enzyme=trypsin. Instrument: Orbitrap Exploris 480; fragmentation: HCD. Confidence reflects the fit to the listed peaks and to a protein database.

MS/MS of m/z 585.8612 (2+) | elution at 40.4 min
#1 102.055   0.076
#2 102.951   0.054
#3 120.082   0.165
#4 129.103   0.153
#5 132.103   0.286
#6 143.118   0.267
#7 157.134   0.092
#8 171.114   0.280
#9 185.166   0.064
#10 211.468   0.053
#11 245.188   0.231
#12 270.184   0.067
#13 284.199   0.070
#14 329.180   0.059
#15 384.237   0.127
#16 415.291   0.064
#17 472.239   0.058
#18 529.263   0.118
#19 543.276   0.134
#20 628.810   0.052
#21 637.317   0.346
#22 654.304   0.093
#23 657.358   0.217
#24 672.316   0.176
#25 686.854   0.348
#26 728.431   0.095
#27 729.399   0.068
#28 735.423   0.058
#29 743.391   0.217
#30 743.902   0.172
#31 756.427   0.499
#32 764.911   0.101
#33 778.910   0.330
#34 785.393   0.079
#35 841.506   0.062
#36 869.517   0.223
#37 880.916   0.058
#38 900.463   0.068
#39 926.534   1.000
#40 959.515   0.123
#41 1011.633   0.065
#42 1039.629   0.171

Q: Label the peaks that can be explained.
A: 102.055 = immonium E | 132.103 = y1 | 245.188 = y2 | 270.184 = internal-VLG | 284.199 = y3-H2O | 329.180 = b6++ | 415.291 = y4 | 657.358 = b6 | 728.431 = a7 | 756.427 = b7 | 869.517 = b8 | 926.534 = b9 | 1039.629 = b10

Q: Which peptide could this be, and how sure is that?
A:
1. KVTAEQVLGLL, 0.99